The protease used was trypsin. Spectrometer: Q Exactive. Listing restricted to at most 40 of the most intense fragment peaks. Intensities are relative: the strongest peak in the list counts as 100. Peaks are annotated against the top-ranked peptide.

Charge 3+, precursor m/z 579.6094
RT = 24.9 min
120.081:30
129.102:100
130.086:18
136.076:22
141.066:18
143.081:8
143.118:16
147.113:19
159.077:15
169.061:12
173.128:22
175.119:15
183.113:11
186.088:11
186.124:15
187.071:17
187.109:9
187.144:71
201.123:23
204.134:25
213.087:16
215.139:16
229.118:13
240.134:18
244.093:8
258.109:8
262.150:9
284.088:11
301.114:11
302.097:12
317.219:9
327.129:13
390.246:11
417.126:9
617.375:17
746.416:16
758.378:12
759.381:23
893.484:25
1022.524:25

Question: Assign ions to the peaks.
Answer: y1 = 175.119, y2 = 262.150, y3 = 390.246, y5 = 617.375, y6 = 746.416, y7 = 893.484, y8 = 1022.524, b2 = 186.088, b3 = 301.114, b2-17 = 169.061, b3-17 = 284.088, int(DAD) = 302.097, int(DADD) = 417.126, imm. F = 120.081

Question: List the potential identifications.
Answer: ANDADDIEFENIKSR [0.99]

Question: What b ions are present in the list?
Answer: b2 and b3.

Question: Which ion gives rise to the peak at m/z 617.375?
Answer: m/z: 617.375 | Ion: y5 | Description: the last 5 residues (NIKSR), charge 1+

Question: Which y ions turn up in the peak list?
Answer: y1, y2, y3, y5, y6, y7 and y8.